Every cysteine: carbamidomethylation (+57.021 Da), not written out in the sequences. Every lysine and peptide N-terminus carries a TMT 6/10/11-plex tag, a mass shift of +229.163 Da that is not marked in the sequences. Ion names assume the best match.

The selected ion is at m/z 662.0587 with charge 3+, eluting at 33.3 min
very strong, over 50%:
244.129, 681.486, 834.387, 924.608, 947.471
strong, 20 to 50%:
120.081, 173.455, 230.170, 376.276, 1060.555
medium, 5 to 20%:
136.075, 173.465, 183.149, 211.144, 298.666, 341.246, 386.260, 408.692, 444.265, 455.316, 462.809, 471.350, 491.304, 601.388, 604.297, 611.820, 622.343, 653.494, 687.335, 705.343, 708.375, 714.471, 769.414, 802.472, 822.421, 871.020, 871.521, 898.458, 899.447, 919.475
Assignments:
244.13 y2 +PQ
601.39 y3 +K
714.47 y4 +I
924.61 y6 +PL
462.81 y6++
444.27 b2 +DV
604.30 b3 +C
705.34 b4 +T
834.39 b5 +E
947.47 b6 +L
1060.56 b7 +L
871.02 b11++
687.34 b4-H2O
919.48 a6
183.15 int. LP-CO
211.14 int. LP
455.32 int. KP
471.35 int. IK
681.49 int. PLIK
230.17 whole tag
871.52 b11++ isotope
Rank 1: DVCTELLPLIKPQ (99%)
PTMs: only the fixed ones | Formula: C84[13C]8H156N18[15N]2O25S | Mass error: +3.1 ppm | Explained intensity: 71% | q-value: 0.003 | Protein match: Carbonyl reductase [NADPH] 1 (CBR1, P16152) | Residues: 120-132 | Termini: one end was not made by the enzyme

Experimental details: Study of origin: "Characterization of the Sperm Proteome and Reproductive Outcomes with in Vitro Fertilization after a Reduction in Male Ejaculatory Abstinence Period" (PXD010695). The sample comes from Homo sapiens. Sample details: material: sperm from semen; clinical group: normal. The proteins underwent trypsin digestion. The fragmentation method was HCD, and the measurements were made on Orbitrap Fusion.